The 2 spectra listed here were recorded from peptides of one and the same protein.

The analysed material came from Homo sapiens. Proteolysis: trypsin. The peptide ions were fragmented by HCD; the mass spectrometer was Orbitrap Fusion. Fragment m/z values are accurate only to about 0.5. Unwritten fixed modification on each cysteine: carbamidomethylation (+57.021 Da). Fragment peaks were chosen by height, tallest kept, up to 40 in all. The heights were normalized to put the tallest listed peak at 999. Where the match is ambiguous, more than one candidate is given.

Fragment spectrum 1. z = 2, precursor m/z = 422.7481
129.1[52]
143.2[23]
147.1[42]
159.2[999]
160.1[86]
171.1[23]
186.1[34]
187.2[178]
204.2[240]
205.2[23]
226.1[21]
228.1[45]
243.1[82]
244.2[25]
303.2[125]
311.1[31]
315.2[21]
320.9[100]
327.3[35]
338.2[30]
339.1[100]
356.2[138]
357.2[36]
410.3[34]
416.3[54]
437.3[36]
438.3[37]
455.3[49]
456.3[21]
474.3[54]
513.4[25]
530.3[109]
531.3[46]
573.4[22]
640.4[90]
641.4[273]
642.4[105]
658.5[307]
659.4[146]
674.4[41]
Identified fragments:
  159.2 a2
  658.5 y6
  641.4 b6
  204.2 y2
  187.2 b2
  659.4 y6 iso1
  303.2 y3
  530.3 y5
  642.4 b6 iso1
  640.4 y6-H2O
  416.3 y4
  129.1 y1-H2O
  531.3 y5 iso1
  147.1 y1
  186.1 y2-H2O
  513.4 y5-NH3
  315.2 b3
Proposed peptide: SVQNLVGK
Certainty: 0.99

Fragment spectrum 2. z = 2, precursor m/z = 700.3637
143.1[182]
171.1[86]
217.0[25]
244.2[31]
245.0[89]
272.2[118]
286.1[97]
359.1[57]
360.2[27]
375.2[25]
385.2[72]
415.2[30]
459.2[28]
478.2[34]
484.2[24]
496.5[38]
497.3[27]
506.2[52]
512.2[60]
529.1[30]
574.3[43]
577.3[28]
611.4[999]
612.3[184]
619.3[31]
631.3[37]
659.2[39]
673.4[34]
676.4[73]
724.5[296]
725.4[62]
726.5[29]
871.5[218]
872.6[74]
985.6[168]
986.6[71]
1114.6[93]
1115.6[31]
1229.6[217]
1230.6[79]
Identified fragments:
  611.4 y5
  724.5 y6
  871.5 y7
  1229.6 y10
  612.3 y5 iso1
  143.1 a2
  985.6 y8
  272.2 y2
  286.1 b3
  1114.6 y9
  171.1 b2
  1230.6 y10 iso1
  872.6 y7 iso1
  676.4 b6
  385.2 y3
  986.6 y8 iso1
  725.4 y6 iso1
  512.2 b5-NH3
  1115.6 y9 iso1
  415.2 b4
  484.2 y8-H2O++
Proposed peptide: AVDENFLPELPR
Certainty: 0.99

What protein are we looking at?
Leucine-rich repeat-containing protein 7 (LRRC7, Q96NW7).